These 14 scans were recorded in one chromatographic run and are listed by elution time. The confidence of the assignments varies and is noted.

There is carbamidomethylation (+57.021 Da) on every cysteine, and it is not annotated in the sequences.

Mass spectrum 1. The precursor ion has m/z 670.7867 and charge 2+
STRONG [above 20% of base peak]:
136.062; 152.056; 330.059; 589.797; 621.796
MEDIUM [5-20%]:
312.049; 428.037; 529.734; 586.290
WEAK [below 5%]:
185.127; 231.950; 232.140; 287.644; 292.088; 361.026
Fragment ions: parent-H3PO4++ at 621.796, y(6)-H3PO4+ at 586.290, y(10)-H3PO4++ at 529.734, y(2)+ at 232.140, b(2)+ at 185.127
First choice: ALM[Oxidation]TSHGS[Phospho]VEGR (prob. 0.55) / ALM[Oxidation]TS[Phospho]HGSVEGR (prob. 0.20) / ALM[Oxidation]T[Phospho]SHGSVEGR (prob. 0.15)
Same sequence; the site is what is uncertain.
Protein: Protein ECT2 (ECT2, Q9H8V3) | Position in protein: 854-865

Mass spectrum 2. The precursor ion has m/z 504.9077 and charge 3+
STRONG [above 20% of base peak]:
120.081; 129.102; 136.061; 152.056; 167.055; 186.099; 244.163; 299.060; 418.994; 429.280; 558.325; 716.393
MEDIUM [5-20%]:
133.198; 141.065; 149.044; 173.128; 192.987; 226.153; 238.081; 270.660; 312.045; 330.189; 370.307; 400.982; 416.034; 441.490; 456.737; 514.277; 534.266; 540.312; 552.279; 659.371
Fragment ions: imm(F) at 120.081, y(2)+ at 244.163, y(7)+ at 716.393, y(4)+ at 429.280, y(1)-H2O+ at 129.102, y(5)+ at 558.325, b(6)-H3PO4+ at 552.279, y(6)+ at 659.371, y(5)-H2O+ at 540.312, y(2)-H2O+ at 226.153, y(5)-H2O++ at 270.660, y(6)++ at 330.189
First choice: ANS[Phospho]PSLFGTEGKPK (prob. 0.65) / ANSPS[Phospho]LFGTEGKPK (prob. 0.25)
Same sequence; the site is what is uncertain.
Protein: SH3 domain-containing kinase-binding protein 1 (SH3KBP1, Q96B97) | Position in protein: 585-598

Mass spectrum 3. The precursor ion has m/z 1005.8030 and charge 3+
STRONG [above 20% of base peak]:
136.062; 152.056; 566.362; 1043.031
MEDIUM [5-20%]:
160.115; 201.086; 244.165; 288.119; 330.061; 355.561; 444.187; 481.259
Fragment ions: y(5)+ at 566.362, y(22)-H3PO4++ at 1043.031, b(2)+ at 201.086, y(10)-H3PO4++ at 481.259, b(3)+ at 288.119, y(2)+ at 244.165
First choice: AESSSGGGTVPSSAGILEQGPSPGDGS[Phospho]PPKPK (prob. 0.50) / AESSSGGGTVPSSAGILEQGPS[Phospho]PGDGSPPKPK (prob. 0.05) / another sequence or form (prob. 0.45)
Same sequence; the site is what is uncertain.

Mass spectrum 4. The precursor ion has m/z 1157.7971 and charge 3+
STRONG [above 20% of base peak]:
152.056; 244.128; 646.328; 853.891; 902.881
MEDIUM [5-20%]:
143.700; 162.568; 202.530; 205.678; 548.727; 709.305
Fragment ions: y(6)+ at 646.328, y(18)-H3PO4++ at 853.891, y(18)++ at 902.881, y(2)+ at 244.128, y(10)++ at 548.727
First choice: LEEGVAS[Phospho]DEEAEEAQPGSGPSPEPEGS[Phospho]PPAHPQ (prob. 0.55) / another sequence or form (prob. 0.45)

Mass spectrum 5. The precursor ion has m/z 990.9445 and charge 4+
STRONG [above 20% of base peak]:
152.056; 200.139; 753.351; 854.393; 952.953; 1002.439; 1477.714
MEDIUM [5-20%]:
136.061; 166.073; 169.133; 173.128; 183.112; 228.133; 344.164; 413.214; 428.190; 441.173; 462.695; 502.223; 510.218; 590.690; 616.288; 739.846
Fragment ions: y(18)-H3PO4++ at 952.953, y(6)+ at 753.351, y(7)+ at 854.393, y(13)+ at 1477.714, a(2)+ at 200.139, PVM[Oxidation] internal at 344.164, GQNQ internal at 428.190, y(3)+ at 413.214, b(2)+ at 228.133
First choice: QVPVM[Oxidation]QGTGMQGASIQGGSQPGGFS[Phospho]PGQNQVTPQDHEK (prob. 0.55) / another sequence or form (prob. 0.45)

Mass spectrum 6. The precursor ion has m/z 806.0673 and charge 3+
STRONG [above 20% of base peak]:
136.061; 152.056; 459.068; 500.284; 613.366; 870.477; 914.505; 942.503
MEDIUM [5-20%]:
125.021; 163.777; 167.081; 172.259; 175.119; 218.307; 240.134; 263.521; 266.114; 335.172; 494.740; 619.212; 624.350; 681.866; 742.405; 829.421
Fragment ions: b(9)+ at 942.503, a(9)+ at 914.505, y(4)+ at 500.284, y(5)+ at 613.366, y(7)+ at 870.477, b(8)+ at 829.421, y(6)+ at 742.405, y(1)+ at 175.119, PAA internal at 240.134
First choice: SRQELASGLPS[Phospho]PAATQELPVER (prob. 0.80) / SRQELASGLPSPAAT[Phospho]QELPVER (prob. 0.10)
Same sequence; the site is what is uncertain.
Protein: Transforming acidic coiled-coil-containing protein 2 (TACC2, O95359) | Position in protein: 1552-1573

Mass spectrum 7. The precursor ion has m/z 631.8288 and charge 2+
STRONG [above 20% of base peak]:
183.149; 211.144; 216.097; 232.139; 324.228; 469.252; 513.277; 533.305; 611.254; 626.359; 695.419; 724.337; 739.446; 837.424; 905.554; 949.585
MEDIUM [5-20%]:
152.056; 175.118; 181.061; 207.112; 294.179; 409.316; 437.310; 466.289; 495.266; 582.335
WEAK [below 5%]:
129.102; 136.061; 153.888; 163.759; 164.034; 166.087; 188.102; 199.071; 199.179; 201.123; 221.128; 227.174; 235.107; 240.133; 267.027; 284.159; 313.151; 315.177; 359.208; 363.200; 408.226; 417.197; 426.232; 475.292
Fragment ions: y(5)-H3PO4+ at 513.277, PLL internal at 324.228, y(5)+ at 611.254, PL internal at 211.144, PL-CO internal at 183.149, b(2)+ at 216.097, y(9)-H3PO4+ at 949.585, y(2)+ at 232.139, y(6)+ at 724.337, y(7)-H3PO4+ at 739.446, y(6)-H3PO4+ at 626.359, y(7)+ at 837.424, PLLI internal at 437.310, y(1)+ at 175.118, b(4)+ at 426.232, b(2)-NH3+ at 199.071, y(9)-H3PO4++ at 475.292, LL internal at 227.174, b(4)-H2O+ at 408.226, b(3)+ at 313.151, LL-CO internal at 199.179, y(3)-H3PO4+ at 315.177, a(2)+ at 188.102
First choice: SQPLLIPTT[Phospho]GR (prob. 0.80) / SQPLLIPT[Phospho]TGR (prob. 0.20)
Same sequence; the site is what is uncertain.
Protein: Growth factor receptor-bound protein 7 (GRB7, Q14451) | Position in protein: 42-52

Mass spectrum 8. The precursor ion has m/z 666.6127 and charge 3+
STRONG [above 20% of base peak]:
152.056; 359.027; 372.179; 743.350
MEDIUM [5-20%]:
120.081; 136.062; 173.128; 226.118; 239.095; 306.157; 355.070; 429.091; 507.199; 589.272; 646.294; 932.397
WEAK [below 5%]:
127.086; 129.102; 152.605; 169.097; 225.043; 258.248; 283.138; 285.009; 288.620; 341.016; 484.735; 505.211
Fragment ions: y(7)+ at 743.350, y(7)++ at 372.179, b(9)-H3PO4+ at 932.397, PQ internal at 226.118, y(6)+ at 646.294, a(2)+ at 173.128, y(2)+ at 306.157, imm(F) at 120.081, y(5)+ at 589.272, GPQ internal at 283.138, y(9)++ at 484.735
First choice: SLSS[Phospho]PNCFGPQPGGPEMR (prob. 0.55) / S[Phospho]LSSPNCFGPQPGGPEMR (prob. 0.20) / SLS[Phospho]SPNCFGPQPGGPEMR (prob. 0.10)
Same sequence; the site is what is uncertain.
Protein: Uncharacterized protein C6orf132 (C6orf132, Q5T0Z8) | Position in protein: 1085-1102

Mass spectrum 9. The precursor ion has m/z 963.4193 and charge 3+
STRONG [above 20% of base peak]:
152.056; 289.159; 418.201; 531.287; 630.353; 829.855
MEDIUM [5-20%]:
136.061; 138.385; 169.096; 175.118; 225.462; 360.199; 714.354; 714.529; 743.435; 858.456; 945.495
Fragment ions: y(4)+ at 531.287, y(5)+ at 630.353, y(3)+ at 418.201, y(2)+ at 289.159, y(15)-H3PO4++ at 829.855, y(8)+ at 945.495, y(6)+ at 743.435, y(7)+ at 858.456, y(1)+ at 175.118, PA internal at 169.096
First choice: LTGPPSAGPGPAEPDS[Phospho]DDDSSDLVIENR (prob. 0.45) / LTGPPSAGPGPAEPDSDDDS[Phospho]SDLVIENR (prob. 0.40) / another sequence or form (prob. 0.15)
Same sequence; the site is what is uncertain.
Protein: Partitioning defective 6 homolog alpha (PARD6A, Q9NPB6) | Position in protein: 263-290

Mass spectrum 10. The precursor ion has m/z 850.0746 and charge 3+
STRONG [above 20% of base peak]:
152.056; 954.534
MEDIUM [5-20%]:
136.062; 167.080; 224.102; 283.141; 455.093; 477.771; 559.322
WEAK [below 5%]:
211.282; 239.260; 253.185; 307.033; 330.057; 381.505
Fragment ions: y(10)+ at 954.534, y(5)+ at 559.322, y(10)++ at 477.771, PGGA internal at 283.141
First choice: M[Oxidation]TSS[Phospho]PVGPGTASAGPSLPGGALPTSVR (prob. 0.30) / M[Oxidation]TS[Phospho]SPVGPGTASAGPSLPGGALPTSVR (prob. 0.05) / M[Oxidation]TSSPVGPGTAS[Phospho]AGPSLPGGALPTSVR (prob. 0.05) / M[Oxidation]TSSPVGPGTASAGPS[Phospho]LPGGALPTSVR (prob. 0.05) / another sequence or form (prob. 0.55)
Same sequence; the site is what is uncertain.

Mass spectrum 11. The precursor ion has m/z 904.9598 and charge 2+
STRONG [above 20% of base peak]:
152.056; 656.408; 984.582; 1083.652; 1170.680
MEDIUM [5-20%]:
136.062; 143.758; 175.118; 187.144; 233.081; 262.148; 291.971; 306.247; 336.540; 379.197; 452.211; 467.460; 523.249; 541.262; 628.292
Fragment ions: y(6)+ at 656.408, y(9)+ at 984.582, y(11)+ at 1170.680, y(10)+ at 1083.652, a(2)+ at 187.144, b(6)-H3PO4+ at 541.262, b(7)-H3PO4+ at 628.292, y(2)+ at 262.148, y(1)+ at 175.118
First choice: TLS[Phospho]ADASVNTLPVVVSR (prob. 0.45) / T[Phospho]LSADASVNTLPVVVSR (prob. 0.45)
Same sequence; the site is what is uncertain.
Protein: La-related protein 4B (LARP4B, Q92615) | Position in protein: 566-582

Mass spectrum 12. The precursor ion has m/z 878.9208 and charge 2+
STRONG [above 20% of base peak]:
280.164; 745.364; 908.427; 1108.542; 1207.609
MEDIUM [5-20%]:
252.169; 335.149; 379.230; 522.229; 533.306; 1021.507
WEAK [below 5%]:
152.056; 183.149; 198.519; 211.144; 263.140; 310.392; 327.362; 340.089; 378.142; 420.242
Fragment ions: y(9)+ at 1108.542, y(10)+ at 1207.609, y(6)+ at 745.364, y(7)+ at 908.427, y(8)+ at 1021.507, y(2)+ at 335.149, S[Phospho]PL internal at 378.142, PL internal at 211.144, PL-CO internal at 183.149, b(3)+ at 340.089
First choice: ATS[Phospho]PLVSLYPALECR (prob. 0.80) / AT[Phospho]SPLVSLYPALECR (prob. 0.20)
Same sequence; the site is what is uncertain.
Protein: OTU domain-containing protein 5 (OTUD5, Q96G74) | Position in protein: 506-520

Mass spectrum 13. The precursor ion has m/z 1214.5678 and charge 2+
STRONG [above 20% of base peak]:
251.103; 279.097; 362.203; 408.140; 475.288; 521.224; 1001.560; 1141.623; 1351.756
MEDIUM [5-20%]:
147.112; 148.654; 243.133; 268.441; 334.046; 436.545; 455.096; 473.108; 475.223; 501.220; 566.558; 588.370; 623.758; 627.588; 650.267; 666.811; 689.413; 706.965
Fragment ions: b(3)+ at 408.140, y(14)-H3PO4+ at 1351.756, y(10)+ at 1001.560, y(4)+ at 362.203, a(2)+ at 251.103, b(2)+ at 279.097, y(12)-H3PO4+ at 1141.623, b(4)+ at 521.224, y(5)+ at 475.288, b(5)+ at 650.267, y(6)+ at 588.370, y(7)+ at 689.413, EI internal at 243.133, y(1)+ at 147.112
First choice: DYEIESQNPLAS[Phospho]PTNTLLGSAK (prob. 0.99)
Formula: C101H163N26O41P | Theoretical neutral mass: 2427.1207 Da | Precursor error: +0.2 ppm | Matched intensity: 82% | Protein: FMR1-interacting protein NUFIP2 (NUFIP2, Q7Z417) | Position in protein: 618-639

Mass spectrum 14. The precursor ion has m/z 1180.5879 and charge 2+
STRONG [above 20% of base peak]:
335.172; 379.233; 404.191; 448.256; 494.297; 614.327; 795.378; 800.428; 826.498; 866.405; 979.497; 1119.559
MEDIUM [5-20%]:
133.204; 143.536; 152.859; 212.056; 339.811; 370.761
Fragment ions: y(5)+ at 494.297, b(11)-H3PO4+ at 1119.559, b(8)+ at 866.405, b(9)+ at 979.497, b(7)+ at 795.378, y(4)-H2O+ at 379.233
First choice: NPLFDHAALS[Phospho]APLPAPSSPPALP (prob. 0.35) / NPLFDHAALSAPLPAPSS[Phospho]PPALP (prob. 0.20) / another sequence or form (prob. 0.45)
Same sequence; the site is what is uncertain.

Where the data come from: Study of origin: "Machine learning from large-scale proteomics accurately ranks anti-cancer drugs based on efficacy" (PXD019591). Organism(s): Homo sapiens. Experimental condition: material: cancer cell line. Enzyme used for proteolysis: trypsin. Instrument for these spectra: Q Exactive Plus.